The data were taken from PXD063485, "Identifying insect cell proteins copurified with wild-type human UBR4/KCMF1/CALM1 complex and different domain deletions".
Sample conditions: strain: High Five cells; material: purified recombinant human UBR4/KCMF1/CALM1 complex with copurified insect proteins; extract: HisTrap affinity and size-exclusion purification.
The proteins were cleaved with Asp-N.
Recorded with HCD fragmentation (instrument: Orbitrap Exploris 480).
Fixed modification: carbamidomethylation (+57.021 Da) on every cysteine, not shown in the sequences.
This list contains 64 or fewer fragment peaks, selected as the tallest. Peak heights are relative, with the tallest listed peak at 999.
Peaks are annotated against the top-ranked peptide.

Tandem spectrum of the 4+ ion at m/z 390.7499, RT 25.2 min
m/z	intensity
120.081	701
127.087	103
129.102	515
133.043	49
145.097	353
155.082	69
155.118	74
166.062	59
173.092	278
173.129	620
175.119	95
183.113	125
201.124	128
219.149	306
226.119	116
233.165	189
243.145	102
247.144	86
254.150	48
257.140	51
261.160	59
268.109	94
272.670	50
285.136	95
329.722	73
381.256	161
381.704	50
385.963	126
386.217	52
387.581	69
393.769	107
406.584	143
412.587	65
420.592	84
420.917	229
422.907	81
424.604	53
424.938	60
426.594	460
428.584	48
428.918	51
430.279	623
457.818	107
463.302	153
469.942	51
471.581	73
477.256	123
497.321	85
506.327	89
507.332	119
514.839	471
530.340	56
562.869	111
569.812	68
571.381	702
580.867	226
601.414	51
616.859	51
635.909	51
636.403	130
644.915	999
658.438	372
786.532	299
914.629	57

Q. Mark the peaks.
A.
ion	m/z
y11++	644.915
y10++	571.381
immonium F	120.081
y11+++	430.279
internal-TV-CO	173.129
y1-H2O	129.102
y9++	514.839
y6	658.438
a2	145.097
internal-VF-CO	219.149
y7	786.532
b2	173.092
internal-FL-CO	233.165
y10+++	381.256
y12+++	463.302
y11-NH3++	636.403
internal-TV	201.124
internal-TV-H2O	183.113
y10-NH3++	562.869
y8++	457.818
y7++	393.769
internal-NK	243.145
y9-NH3++	506.327
internal-VF	247.144
y6++	329.722
b2-H2O	155.082
internal-FL	261.160
y8	914.629
y5	601.414
b3-H2O	254.150

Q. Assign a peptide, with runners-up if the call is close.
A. ATVFLNKKGGLKRK
Confidence: 99%
Other contenders: -

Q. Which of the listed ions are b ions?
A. b2.